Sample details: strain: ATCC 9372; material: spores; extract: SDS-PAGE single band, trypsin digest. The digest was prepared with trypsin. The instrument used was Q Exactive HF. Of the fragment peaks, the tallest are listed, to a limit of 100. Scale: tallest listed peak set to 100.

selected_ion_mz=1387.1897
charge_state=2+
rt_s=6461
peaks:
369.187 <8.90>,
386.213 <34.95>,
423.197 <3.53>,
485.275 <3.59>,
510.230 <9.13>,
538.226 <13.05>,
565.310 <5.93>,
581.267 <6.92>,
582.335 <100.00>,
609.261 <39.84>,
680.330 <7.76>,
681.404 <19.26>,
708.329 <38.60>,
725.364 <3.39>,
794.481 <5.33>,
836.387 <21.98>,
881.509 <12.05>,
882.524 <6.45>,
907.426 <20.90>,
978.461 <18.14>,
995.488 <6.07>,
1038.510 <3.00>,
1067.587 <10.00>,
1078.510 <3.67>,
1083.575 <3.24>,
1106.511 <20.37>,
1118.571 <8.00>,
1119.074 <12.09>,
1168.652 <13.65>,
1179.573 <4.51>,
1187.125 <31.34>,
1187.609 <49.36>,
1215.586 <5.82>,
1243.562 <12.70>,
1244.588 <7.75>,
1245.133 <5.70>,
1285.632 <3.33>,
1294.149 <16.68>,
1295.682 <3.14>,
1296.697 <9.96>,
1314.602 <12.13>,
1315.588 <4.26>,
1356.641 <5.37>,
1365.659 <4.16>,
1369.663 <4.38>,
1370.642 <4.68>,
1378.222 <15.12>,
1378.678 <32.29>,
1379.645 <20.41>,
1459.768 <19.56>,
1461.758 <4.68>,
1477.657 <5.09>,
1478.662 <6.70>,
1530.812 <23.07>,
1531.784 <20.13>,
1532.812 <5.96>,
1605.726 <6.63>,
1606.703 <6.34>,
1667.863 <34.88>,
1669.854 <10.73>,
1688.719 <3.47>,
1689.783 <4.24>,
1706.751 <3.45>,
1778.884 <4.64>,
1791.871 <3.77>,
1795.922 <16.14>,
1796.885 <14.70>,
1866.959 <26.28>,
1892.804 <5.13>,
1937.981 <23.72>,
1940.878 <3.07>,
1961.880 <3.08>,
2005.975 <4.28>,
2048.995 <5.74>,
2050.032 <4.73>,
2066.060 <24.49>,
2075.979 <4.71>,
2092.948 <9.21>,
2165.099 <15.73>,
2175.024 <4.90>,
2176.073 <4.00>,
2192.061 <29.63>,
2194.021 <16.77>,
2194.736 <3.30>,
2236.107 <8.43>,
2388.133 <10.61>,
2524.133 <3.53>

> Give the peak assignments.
[(386.213, "y3 +PNR"), (485.275, "y4 +V"), (582.335, "y5 +P"), (681.404, "y6 +V"), (794.481, "y7 +L"), (881.509, "y8 +S"), (1067.587, "y9 +W"), (1168.652, "y10 +T"), (1296.697, "y11 +Q"), (1459.768, "y12 +Y"), (1530.812, "y13 +A"), (1667.863, "y14 +H"), (1795.922, "y15 +Q"), (1866.959, "y16 +A"), (1937.981, "y17 +A"), (2066.060, "y18 +Q"), (2165.099, "y19 +V"), (1118.571, "y20^2+ +A"), (1187.125, "y21^2+ +H"), (1294.149, "y23^2+ +VD"), (538.226, "b5"), (609.261, "b6 +A"), (708.329, "b7 +V"), (836.387, "b8 +Q"), (907.426, "b9 +A"), (978.461, "b10 +A"), (1106.511, "b11 +Q"), (1243.562, "b12 +H"), (1314.602, "b13 +A"), (1477.657, "b14 +Y"), (1605.726, "b15 +Q"), (2092.948, "b19"), (2192.061, "b20 +V"), (2388.133, "b22 +PV"), (369.187, "y3-NH3"), (565.310, "y5-NH3"), (1778.884, "y15-NH3"), (2048.995, "y18-NH3"), (1285.632, "y23-NH3^2+"), (1689.783, "b16-NH3"), (1961.880, "b18-H2O"), (2075.979, "b19-NH3"), (2175.024, "b20-NH3"), (510.230, "a5"), (581.267, "a6"), (680.330, "a7"), (1215.586, "a12"), (1378.678, "parent-NH3^2+"), (423.197, "VDHA internal"), (1119.074, "y20^2+ iso1"), (1478.662, "b14 iso1")]

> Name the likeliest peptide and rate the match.
ADVDHAVQAAQHAYQTWSLVPVPNR - 0.99